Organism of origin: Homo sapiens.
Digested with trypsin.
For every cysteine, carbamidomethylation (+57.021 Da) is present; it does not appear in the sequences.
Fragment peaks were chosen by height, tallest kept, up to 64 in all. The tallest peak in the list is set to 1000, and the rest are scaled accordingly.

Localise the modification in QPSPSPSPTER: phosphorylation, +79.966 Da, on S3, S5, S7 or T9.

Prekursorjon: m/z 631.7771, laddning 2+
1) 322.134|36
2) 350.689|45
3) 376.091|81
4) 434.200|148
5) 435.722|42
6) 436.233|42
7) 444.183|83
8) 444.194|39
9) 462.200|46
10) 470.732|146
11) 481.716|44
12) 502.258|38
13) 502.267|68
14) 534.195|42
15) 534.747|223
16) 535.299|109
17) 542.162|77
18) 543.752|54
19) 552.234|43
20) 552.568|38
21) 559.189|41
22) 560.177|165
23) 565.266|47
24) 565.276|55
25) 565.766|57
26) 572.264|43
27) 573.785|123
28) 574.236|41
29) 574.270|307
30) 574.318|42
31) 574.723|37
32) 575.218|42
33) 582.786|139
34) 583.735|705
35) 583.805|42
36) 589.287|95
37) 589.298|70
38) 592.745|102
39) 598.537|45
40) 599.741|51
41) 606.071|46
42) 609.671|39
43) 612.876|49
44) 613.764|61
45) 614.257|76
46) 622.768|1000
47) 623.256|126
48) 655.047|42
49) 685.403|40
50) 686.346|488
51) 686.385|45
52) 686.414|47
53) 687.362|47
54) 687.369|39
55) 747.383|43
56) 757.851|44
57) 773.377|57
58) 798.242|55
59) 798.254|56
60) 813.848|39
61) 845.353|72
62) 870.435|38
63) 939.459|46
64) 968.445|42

Judged by y8++ at 435.722, y7+ at 773.377 and y8+ at 870.435, the fit is to S3 and not to S5. A fit to y5+ at 589.298, y6+ at 686.346 and y7+ at 773.377 is obtained with S3 and not with S7. Checked against y5+ at 589.298, y6+ at 686.346 and y7+ at 773.377: S3 fits, no fit for T9. Assigned site S3: QPS[+79.9663]PSPSPTER.

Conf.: 99%
Peak assignments: 376.091 is b3-NH3+ | 435.722 is y8++ | 502.258 is y4+ | 559.189 is b5-H2O+ | 560.177 is b5-NH3+ | 572.264 is y5-NH3+ | 582.786 is precursor-H3PO4++ | 589.298 is y5+ | 622.768 is precursor-H2O++ | 623.256 is precursor-NH3++ | 686.346 is y6+ | 773.377 is y7+ | 870.435 is y8+ | 939.459 is y9-H3PO4+